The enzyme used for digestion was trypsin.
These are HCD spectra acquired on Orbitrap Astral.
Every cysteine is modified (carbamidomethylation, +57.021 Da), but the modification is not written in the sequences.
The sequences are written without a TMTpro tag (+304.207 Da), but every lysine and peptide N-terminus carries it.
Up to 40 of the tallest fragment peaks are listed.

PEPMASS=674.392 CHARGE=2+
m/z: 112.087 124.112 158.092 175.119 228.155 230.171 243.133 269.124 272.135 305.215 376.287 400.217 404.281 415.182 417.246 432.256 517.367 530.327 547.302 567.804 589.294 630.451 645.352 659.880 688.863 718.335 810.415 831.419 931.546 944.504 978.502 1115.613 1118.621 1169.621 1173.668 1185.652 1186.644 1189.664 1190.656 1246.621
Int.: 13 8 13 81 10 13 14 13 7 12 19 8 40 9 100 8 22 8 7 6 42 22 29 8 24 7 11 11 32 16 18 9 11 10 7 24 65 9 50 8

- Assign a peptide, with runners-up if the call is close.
  VIIEGDLER (confidence 0.99)

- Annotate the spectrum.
  417.246 y3; 175.119 y1; 589.294 y5; 404.281 b1; 931.546 b6; 517.367 b2; 630.451 b3; 376.287 a1; 944.504 y8; 243.133 IE internal; 158.092 y1-NH3; 112.087 Imm-R-NH3; 305.215 whole tag; 831.419 y7; 415.182 IEGD internal; 400.217 y3-NH3; 718.335 y6; 1173.668 b8

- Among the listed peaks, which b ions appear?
  b1, b2, b3, b6 and b8.